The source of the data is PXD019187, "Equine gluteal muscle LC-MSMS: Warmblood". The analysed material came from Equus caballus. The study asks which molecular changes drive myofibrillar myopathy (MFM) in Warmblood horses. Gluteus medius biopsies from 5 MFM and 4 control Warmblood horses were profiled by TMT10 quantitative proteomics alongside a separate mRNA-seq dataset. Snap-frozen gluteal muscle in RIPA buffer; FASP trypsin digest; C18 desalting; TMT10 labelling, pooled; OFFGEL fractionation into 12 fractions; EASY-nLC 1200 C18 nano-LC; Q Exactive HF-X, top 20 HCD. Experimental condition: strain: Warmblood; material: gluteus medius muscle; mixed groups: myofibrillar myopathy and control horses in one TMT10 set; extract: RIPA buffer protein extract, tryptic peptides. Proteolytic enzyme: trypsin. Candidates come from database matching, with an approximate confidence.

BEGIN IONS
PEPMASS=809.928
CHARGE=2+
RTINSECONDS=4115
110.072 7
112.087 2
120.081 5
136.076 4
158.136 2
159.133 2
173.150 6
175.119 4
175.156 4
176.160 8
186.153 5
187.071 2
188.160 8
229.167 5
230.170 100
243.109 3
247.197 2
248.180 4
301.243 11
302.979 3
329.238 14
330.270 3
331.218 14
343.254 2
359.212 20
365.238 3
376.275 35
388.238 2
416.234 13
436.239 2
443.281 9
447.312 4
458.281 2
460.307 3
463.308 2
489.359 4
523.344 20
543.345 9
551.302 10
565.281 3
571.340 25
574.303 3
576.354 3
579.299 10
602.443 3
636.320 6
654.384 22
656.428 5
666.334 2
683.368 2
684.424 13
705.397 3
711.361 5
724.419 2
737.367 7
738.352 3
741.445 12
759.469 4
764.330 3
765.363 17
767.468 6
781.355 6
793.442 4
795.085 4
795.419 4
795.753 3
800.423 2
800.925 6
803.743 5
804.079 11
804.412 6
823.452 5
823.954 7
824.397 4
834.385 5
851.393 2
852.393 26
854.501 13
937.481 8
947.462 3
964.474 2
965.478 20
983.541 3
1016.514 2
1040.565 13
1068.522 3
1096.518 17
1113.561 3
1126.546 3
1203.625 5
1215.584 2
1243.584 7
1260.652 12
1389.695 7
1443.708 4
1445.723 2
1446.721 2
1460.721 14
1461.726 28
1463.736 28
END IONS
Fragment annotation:
230.170 intact tag
376.275 y1
852.393 b6
654.384 y3
523.344 y2
965.478 b7
359.212 b1
765.363 b5
1096.518 b8
331.218 a1
854.501 y5
416.234 b2
1040.565 y7
1260.652 y9
551.302 a3
579.299 b3
937.481 a7
737.367 a5
1243.584 b9
636.320 b4
800.925 p-H2O++
767.468 y4
1203.625 y8
120.081 Imm-F
834.385 b6-H2O
136.076 Imm-Y
824.397 a6
947.462 b7-H2O
983.541 y6
1068.522 a8
388.238 a2
1215.584 a9
Interpretation: (tmt)-EGYGESIMFK(tmt)
Chance of being right: 99%
Modified residues: a TMT 6/10/11-plex tag on the N-terminus and a TMT 6/10/11-plex tag on K10
Calculated mass: 1617.8478 Da
From protein: Peptidyl arginine deiminase 2 (PADI2, F6ZCA4)
Residues: 507-516